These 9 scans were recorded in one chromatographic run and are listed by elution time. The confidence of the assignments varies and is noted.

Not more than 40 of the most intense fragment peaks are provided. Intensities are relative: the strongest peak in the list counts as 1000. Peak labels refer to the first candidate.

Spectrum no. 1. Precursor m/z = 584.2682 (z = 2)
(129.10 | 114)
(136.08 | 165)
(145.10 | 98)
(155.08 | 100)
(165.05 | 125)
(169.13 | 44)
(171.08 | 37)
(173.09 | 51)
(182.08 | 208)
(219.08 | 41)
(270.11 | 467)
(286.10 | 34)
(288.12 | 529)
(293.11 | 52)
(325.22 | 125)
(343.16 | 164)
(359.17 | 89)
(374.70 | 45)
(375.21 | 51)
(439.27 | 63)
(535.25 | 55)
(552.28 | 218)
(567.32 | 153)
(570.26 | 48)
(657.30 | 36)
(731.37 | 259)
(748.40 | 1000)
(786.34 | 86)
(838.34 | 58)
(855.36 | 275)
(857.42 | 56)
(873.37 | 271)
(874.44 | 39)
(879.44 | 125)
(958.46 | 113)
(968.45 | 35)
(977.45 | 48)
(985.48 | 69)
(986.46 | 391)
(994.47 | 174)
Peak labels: y1 at 182.08; b3 at 359.17; b5 at 570.26; b6 at 657.30; b7 at 786.34; b8 at 873.37; b9 at 986.46; b8-H2O at 855.36; a9 at 958.46; Imm-Y at 136.08
Putative peptide: RSDPNSESLY
Certainty: near certain
Other contenders: none
Mods: none; Chemical formula: C48H74N14O20; Theoretical neutral mass: 1166.5204 Da; Precursor error: +1.3 ppm; Intensity explained: 28%; From protein: Selenocysteine insertion sequence-binding protein 2-like (SECISBP2L, Q93073); Protein positions: 379-388; Order not shown by the fragments: R1-D3, P4-N5
Likely co-fragmented peptide: ATDMPVKNQY, charge 2, m/z 583.78; its peaks: b2 at 173.09; b3 at 288.12; y4 at 552.28; y6 at 748.40; b8 at 857.42; y7 at 879.44; b9 at 985.48; y8 at 994.47

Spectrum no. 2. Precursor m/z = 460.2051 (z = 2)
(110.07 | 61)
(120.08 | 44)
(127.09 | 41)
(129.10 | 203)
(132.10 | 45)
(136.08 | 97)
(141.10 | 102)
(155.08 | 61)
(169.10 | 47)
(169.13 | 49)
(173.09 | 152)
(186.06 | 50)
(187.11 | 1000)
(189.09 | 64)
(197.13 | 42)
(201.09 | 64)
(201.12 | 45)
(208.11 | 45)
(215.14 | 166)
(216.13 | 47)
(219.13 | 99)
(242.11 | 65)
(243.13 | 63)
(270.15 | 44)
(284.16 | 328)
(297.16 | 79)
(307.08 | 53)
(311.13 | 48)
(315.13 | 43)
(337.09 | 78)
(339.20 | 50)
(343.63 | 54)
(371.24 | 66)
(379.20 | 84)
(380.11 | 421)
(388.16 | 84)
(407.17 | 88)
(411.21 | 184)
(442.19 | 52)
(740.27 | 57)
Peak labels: none
Putative peptide: not identified

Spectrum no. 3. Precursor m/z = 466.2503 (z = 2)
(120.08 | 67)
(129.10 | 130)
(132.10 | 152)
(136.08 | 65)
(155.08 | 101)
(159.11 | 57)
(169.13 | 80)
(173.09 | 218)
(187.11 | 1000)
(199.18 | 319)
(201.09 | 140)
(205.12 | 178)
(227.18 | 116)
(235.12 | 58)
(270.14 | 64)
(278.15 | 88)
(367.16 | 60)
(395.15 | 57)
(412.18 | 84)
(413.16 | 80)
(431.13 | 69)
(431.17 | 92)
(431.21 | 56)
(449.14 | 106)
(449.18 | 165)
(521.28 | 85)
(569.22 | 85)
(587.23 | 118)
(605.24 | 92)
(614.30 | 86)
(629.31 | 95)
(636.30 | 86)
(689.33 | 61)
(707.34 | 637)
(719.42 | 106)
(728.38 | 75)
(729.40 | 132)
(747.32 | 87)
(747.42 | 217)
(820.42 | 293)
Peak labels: none
Putative peptide: no reliable match

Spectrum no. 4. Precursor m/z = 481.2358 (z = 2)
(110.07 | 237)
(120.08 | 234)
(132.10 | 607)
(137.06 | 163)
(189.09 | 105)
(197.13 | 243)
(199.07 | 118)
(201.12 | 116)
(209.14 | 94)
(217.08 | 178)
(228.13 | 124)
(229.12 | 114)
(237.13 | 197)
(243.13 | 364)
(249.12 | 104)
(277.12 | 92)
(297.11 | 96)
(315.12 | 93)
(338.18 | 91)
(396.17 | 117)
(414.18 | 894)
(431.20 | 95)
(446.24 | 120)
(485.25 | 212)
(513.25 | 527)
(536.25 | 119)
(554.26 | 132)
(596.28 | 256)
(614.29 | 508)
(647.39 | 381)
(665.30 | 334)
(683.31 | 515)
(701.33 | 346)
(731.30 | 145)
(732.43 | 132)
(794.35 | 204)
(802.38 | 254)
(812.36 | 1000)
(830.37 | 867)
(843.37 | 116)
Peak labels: y1 at 132.10; b2 at 277.12; b3 at 414.18; b4 at 513.25; b5 at 614.29; b6 at 701.33; b7 at 830.37; y2-H2O at 243.13; b3-H2O at 396.17; b5-H2O at 596.28; b6-H2O at 683.31; b7-H2O at 812.36; a2 at 249.12; a4 at 485.25; a7 at 802.38; TS internal at 189.09; SE-H2O internal at 199.07; VT internal at 201.12; HV-CO internal at 209.14; SE internal at 217.08; HV internal at 237.13; HVT internal at 338.18; Imm-H at 110.07; Imm-F at 120.08
Putative peptide: FEHVTSEI
Certainty: very likely
Other contenders: none
Mods: none; Chemical formula: C43H64N10O15; Theoretical neutral mass: 960.4553 Da; Precursor error: +1.9 ppm; Intensity explained: 75%; From protein: 26S proteasome non-ATPase regulatory subunit 7 (PSMD7, P51665); Protein positions: 155-162; Order not shown by the fragments: F1-E2

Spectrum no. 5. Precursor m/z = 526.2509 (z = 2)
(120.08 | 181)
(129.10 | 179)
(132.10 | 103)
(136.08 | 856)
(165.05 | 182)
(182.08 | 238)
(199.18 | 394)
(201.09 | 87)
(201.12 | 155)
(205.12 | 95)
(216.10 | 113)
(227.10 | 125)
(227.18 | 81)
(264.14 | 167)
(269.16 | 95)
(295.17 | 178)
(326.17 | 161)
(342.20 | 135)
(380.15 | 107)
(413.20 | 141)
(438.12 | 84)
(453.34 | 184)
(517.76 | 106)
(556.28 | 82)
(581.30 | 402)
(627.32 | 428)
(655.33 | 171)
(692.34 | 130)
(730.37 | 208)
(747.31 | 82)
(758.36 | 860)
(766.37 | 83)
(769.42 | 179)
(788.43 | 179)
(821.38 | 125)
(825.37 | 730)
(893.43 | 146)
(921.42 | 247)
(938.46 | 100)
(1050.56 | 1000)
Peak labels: y1 at 182.08; b6 at 655.33; y3-NH3 at 380.15; Imm-Y at 136.08
Putative peptide: LTDPEVTNY
Certainty: likely
Other contenders: none

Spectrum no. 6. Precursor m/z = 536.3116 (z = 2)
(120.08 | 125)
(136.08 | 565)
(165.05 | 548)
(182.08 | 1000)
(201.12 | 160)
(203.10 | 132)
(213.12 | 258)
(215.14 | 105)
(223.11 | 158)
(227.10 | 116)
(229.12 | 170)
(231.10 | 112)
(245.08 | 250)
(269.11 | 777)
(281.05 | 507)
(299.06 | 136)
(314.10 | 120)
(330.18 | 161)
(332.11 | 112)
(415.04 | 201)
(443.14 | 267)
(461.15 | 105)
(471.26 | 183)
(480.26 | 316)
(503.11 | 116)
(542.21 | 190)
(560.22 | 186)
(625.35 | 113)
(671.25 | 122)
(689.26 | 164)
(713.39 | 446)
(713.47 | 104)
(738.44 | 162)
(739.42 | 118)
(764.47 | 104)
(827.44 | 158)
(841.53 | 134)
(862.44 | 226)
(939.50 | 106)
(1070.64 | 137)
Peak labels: y6 at 713.47; y7 at 841.53; b2 at 231.10; b7 at 827.44; a2 at 203.10
Putative peptide: TEQQARLII
Certainty: toss-up
Other contenders: none
Likely co-fragmented peptide: ESDEVELSY, charge 2, m/z 535.73; its peaks: y1 at 182.08; y2 at 269.11; b3 at 332.11; b4 at 461.15; b5 at 560.22; b6 at 689.26

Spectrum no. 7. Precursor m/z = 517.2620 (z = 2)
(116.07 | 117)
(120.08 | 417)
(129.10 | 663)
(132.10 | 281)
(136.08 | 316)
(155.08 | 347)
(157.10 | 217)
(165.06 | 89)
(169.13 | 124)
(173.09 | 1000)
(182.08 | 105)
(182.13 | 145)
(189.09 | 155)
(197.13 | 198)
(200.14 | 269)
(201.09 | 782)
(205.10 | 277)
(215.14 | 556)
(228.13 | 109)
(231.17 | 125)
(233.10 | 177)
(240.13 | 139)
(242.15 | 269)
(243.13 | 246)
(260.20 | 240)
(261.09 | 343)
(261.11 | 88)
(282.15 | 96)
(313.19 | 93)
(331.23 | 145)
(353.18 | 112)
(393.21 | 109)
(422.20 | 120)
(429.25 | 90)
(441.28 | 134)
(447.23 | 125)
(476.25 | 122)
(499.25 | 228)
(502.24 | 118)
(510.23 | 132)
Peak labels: none
Putative peptide: unidentified

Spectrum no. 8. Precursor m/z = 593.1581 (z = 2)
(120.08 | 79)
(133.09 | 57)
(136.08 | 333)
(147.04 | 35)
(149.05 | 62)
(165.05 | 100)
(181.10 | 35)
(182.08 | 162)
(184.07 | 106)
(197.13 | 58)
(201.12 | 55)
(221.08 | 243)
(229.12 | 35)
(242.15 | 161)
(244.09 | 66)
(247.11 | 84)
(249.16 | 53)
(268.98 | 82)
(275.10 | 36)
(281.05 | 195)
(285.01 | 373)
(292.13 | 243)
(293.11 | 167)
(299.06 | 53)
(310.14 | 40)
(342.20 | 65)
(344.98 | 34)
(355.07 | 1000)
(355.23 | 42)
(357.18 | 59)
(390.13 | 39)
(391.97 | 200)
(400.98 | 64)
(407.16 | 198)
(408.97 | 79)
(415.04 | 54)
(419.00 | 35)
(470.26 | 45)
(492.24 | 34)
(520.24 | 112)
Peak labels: none
Putative peptide: no reliable match

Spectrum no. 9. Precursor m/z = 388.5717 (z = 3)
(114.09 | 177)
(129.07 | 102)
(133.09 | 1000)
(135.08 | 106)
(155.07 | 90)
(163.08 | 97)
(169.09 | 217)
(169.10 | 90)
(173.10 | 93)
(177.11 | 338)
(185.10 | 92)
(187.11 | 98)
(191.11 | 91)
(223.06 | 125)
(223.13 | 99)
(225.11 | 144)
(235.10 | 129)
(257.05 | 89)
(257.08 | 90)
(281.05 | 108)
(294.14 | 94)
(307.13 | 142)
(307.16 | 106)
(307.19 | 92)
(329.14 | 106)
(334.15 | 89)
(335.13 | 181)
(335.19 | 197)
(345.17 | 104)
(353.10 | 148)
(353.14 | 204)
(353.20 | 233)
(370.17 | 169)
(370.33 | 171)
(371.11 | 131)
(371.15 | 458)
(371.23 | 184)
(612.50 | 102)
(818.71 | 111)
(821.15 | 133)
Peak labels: none
Putative peptide: no peptide assigned

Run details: Biological source: Homo sapiens. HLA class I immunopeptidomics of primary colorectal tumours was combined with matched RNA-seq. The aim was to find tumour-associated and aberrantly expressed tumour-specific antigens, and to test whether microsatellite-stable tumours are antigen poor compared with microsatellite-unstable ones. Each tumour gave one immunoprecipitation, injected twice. Sample details: material: primary tumor tissue (large intestine); clinical group: mucinous adenocarcinoma; extract: HLA class I peptides (W6/32 immunoprecipitation). Protease treatment was omitted before the peptides were measured. The peptides were measured on Orbitrap Ascend.